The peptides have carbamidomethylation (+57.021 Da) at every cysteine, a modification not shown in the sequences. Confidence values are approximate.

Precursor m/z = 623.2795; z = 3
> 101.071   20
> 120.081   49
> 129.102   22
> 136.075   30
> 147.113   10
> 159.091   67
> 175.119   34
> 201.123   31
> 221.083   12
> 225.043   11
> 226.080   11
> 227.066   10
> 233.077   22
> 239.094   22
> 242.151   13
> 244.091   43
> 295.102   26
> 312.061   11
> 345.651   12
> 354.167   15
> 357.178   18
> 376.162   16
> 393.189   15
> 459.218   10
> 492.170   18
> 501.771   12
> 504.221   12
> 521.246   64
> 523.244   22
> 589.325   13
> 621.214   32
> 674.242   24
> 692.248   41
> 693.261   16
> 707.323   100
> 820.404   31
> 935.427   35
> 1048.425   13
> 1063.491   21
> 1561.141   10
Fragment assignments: y_1 175.119, y_2 393.189, y_3 521.246, y_4 707.323, y_4²⁺ 354.167, y_5 820.404, y_6 935.427, y_7 1063.491, b_4 492.170, b_5 621.214, b_6 692.248, b_9 1048.425, y_2-NH3 376.162, y_3-NH3 504.221, y_4-NH3²⁺ 345.651, y_6-H2O²⁺ 459.218, y_7-H2O²⁺ 523.244, b_6-H2O 674.242, internal IQ 242.151, internal DQ 244.091, internal IQD 357.178, imm Q 101.071, imm W 159.091
Candidate sequences:
#1 M[+15.9949]TDQEAIQDLWQW[+31.9898]R (fairly confident, 90%)
Formula: C80H118N22O28S
Calculated mass: 1866.8207 Da
Precursor mass error: -2.1 ppm
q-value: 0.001
Precursor neutral mass: 1866.817 Da
Order not fixed by the main ion series: M1-Q4

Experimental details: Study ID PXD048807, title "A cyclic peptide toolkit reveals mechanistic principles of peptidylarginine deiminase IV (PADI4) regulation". organism=Mus musculus. Recorded for this sample: strain: E14 mouse embryonic stem cells; material: cell lysate; genotype: stable expression of human PADI4; extract: cyclic peptide pull-down. For digestion, trypsin was used. Fragmentation by HCD; spectra measured on Q Exactive.